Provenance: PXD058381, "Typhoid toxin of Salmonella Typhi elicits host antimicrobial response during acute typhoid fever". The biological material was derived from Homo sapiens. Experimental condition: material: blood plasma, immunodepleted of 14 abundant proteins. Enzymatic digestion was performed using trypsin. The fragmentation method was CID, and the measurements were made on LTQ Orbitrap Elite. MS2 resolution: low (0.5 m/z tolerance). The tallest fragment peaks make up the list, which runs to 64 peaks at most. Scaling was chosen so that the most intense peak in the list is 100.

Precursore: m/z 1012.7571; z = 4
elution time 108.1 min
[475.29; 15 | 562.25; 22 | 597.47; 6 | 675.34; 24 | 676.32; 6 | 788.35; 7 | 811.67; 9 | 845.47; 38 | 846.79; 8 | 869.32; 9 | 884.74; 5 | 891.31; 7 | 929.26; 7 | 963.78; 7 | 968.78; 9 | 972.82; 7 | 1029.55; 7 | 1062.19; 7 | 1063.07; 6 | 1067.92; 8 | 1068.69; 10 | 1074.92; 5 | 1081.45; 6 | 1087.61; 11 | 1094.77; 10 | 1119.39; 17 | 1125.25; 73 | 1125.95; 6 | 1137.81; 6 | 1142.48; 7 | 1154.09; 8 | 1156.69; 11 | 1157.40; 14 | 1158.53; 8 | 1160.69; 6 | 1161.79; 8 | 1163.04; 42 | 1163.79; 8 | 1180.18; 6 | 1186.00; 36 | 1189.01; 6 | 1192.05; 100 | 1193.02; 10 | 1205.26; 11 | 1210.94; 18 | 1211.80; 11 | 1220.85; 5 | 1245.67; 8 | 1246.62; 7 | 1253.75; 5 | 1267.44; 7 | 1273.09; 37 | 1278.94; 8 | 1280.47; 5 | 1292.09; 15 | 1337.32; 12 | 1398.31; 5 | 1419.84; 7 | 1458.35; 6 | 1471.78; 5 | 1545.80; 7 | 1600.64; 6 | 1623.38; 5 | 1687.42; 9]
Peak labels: 475.29 is y4, 562.25 is y5 +S, 675.34 is y6 +I, 788.35 is y7 +L, 845.47 is y8 +G, 1245.67 is y12, 1253.75 is b12, 1125.25 is b32 3+, 1163.04 is b33 3+ +I, 1192.05 is b34 3+ +S, 1210.94 is b35 3+ +G, 1273.09 is b36 3+ +W, 1471.78 is y14-H2O, 869.32 is b16 2+ or b8, 676.32 is y6 isotope, 1246.62 is y12 isotope
Leading candidate: LKDPVKMGPTVSPIC(cam)LPGTSSDYNLMDGDLGLISGWGR at M+1
Estimated probability: 45%
Other possibilities: LKDPVKMGPTVSPIC(cam)LPGTSSDYN(deam)LMDGDLGLISGWGR (confidence 35%)
The extra dalton could be deamidation or an isotope peak.
Observed mass: 4046.999 Da (M+1 peak)